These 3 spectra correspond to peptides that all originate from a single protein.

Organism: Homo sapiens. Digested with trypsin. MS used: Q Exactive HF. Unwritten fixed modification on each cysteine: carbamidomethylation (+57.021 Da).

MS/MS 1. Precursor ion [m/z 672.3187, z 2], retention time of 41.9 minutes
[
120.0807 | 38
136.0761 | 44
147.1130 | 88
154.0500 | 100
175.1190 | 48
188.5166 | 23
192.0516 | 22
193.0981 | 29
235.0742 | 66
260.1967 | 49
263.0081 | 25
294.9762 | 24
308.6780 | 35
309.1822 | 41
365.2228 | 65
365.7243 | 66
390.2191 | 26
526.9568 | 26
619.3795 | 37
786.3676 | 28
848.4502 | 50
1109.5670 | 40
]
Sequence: SM[+15.9949]NFDNPVYLK 0.99
Interpreted peaks: 120.0807 -> imm. F, 136.0761 -> imm. Y, 147.1130 -> y1+, 235.0742 -> b2+, 260.1967 -> y2+, 619.3795 -> y5+, 848.4502 -> y7+, 1109.5670 -> y9+

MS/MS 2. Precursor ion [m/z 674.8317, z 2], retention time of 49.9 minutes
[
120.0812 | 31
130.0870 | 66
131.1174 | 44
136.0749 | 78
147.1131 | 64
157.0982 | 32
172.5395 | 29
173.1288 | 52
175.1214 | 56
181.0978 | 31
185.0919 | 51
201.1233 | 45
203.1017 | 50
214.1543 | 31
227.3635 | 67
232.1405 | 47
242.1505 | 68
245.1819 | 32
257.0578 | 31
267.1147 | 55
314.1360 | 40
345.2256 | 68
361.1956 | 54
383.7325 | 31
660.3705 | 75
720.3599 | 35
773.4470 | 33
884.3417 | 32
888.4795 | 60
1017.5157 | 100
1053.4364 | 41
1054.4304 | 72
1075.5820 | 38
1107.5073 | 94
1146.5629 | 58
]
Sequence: TTEEDLSIDIGR 0.99
Interpreted peaks: 175.1214 -> y1+, 185.0919 -> b2-H2O+, 203.1017 -> b2+, 232.1405 -> y2+, 314.1360 -> b3-H2O+, 345.2256 -> y3+, 660.3705 -> y6+, 773.4470 -> y7+, 888.4795 -> y8+, 1017.5157 -> y9+, 1146.5629 -> y10+

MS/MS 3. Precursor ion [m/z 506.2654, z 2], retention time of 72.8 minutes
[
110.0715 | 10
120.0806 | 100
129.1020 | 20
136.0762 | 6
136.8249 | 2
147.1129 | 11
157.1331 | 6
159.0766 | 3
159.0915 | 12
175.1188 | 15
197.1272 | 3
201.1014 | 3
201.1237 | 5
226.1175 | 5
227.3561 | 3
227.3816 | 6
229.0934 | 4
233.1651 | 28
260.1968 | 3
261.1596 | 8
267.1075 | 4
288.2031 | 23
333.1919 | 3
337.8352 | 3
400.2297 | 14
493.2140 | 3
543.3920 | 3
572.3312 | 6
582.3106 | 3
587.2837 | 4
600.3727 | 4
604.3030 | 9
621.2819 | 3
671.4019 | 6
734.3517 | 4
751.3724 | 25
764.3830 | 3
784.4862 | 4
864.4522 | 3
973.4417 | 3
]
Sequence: FLFNSDLR 0.98
Interpreted peaks: 120.0806 -> imm. F, 175.1188 -> y1+, 233.1651 -> a2+, 261.1596 -> b2+, 288.2031 -> y2+, 587.2837 -> y5-NH3+, 604.3030 -> y5+, 734.3517 -> y6-NH3+, 751.3724 -> y6+, 864.4522 -> y7+

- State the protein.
  Very low-density lipoprotein receptor (VLDLR, P98155).

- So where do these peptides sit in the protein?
  FLFNSDLR (549-556), SMNFDNPVYLK (829-839), TTEEDLSIDIGR (840-851).

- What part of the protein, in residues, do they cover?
  They cover 31 of 873 residues (4%).